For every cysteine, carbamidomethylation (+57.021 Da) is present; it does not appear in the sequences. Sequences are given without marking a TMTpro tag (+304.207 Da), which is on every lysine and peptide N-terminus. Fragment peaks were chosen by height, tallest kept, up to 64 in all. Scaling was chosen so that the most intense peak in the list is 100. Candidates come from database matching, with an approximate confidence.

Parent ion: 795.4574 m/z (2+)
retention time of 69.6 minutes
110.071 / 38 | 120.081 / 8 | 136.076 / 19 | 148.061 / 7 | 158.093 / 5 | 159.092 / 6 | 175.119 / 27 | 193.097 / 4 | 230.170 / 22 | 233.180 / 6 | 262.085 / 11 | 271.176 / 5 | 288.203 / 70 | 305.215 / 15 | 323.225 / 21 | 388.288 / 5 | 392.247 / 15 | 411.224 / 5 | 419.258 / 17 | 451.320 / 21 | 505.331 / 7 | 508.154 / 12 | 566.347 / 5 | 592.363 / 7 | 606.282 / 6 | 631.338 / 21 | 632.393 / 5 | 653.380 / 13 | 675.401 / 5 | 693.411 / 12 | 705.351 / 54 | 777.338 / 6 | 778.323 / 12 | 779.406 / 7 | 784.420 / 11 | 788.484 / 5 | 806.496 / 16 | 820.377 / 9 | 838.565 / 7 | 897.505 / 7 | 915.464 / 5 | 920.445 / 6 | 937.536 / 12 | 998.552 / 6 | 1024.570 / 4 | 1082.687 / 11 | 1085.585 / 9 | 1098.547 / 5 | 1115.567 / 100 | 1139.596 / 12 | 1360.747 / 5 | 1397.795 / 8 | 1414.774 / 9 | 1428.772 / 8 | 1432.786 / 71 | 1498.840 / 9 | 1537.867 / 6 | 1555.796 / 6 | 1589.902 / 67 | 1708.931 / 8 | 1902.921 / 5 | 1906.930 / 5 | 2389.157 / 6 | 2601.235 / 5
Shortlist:
* SISTLMSDK [99%]
Formula: C56[13C]14H122N12[15N]4O22S
Share of listed intensity explained: 26%
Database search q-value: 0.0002
Protein match: Anion exchange protein 2 (Slc4a2, P23347)
Protein positions: 572-580
Taxon: Rattus norvegicus
Precursor neutral mass: 1588.900 Da
Residues whose order the peaks leave open: none
Fragment assignments: {"whole tag": 305.22, "b1": 392.25, "y1": 451.32, "b2": 505.33, "y2": 566.35, "b3": 592.36, "y3": 653.38, "b4-H2O": 675.40, "b4": 693.41, "y4": 784.42, "b5-H2O": 788.48, "b5": 806.50, "y5": 897.51, "b6": 937.54, "y6": 998.55, "b7": 1024.57, "y7": 1085.59, "b8": 1139.60, "p": 1589.90}

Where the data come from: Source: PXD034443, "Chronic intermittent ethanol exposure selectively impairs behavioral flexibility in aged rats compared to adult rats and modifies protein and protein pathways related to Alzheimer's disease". Species sampled: Rattus norvegicus. Sample conditions: material: hippocampus; time: young adult (8 weeks old at start); tmt mix: ethanol gavage and water gavage rats; fraction: 10. Enzyme: trypsin. Measured on Q Exactive HF.